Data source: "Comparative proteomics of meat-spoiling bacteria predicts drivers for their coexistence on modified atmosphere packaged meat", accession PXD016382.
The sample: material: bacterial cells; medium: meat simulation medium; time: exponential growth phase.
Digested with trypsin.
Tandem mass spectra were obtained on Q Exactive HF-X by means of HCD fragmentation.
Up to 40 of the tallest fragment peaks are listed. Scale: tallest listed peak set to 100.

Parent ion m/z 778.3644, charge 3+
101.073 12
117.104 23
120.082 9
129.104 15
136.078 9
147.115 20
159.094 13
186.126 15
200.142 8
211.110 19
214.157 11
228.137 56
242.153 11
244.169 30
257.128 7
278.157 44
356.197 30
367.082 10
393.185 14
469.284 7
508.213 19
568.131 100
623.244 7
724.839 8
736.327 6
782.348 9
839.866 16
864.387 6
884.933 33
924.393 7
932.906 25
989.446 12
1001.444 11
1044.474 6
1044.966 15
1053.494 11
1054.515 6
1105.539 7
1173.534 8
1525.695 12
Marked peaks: 147.12: y1, 278.16: y2, 393.19: y3, 508.21: y4, 623.24: y5, 736.33: y6, 864.39: y7, 1001.44: y8, 1173.53: y10, 724.84: y12++, 782.35: y13++, 839.87: y14++, 932.91: y15++, 989.45: y16++, 228.14: b2, 356.20: b3, 469.28: b4, 129.10: y1-H2O, 924.39: y15-NH3++, 1044.47: y17-H2O++, 1044.97: y17-NH3++, 211.11: b2-NH3, 200.14: a2, 214.16: int QL-CO, 242.15: int QL, 257.13: int QQ, 101.07: Q immonium, 120.08: F immonium, 159.09: W immonium
Candidate peptides: {"VQQLWDDFQTAHQLDN[Deamidated]DMK": "very high"}
Molecular formula: C101H149N27O35S
Calculated mass: 2332.0430 Da
Mass error: +12.1 ppm
Bonds covered: 15 of 18
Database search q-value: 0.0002
Stretches of unproven order: V1-Q2, F8-Q9, T10-A11